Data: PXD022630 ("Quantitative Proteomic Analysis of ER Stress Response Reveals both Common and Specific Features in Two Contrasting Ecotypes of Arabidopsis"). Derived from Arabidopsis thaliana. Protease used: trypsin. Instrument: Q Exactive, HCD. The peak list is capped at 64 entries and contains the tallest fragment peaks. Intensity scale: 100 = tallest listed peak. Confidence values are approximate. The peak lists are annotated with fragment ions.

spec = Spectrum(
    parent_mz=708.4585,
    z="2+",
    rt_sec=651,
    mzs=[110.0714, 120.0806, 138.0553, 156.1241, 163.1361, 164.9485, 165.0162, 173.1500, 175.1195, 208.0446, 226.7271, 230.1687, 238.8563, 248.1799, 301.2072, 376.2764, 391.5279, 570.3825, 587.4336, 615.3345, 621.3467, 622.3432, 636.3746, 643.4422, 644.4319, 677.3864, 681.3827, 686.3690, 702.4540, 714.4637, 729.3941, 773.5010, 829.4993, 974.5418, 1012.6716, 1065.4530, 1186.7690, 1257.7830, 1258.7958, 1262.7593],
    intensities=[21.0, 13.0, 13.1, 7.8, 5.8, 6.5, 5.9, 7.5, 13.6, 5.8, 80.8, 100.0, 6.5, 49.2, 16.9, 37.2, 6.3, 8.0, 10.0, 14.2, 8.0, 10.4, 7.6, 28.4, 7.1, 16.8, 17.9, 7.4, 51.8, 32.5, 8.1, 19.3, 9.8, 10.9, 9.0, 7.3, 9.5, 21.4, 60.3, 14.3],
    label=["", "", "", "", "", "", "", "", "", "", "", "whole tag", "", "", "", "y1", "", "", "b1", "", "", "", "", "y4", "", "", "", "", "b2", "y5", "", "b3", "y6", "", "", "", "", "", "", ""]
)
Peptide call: [TMT6plex]-K[TMT6plex]DAPGLK[TMT6plex] - very strong
Modified residues: a TMT 6/10/11-plex tag on the N-terminus, a TMT 6/10/11-plex tag on K1 and a TMT 6/10/11-plex tag on K7; Formula: C56[13C]12H117N12[15N]3O16; Monoisotopic mass: 1414.9116 Da; Error: -6.5 ppm; Matched intensity: 37%; Bonds covered: 4 of 6; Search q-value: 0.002; Order taken from the database: P4-L6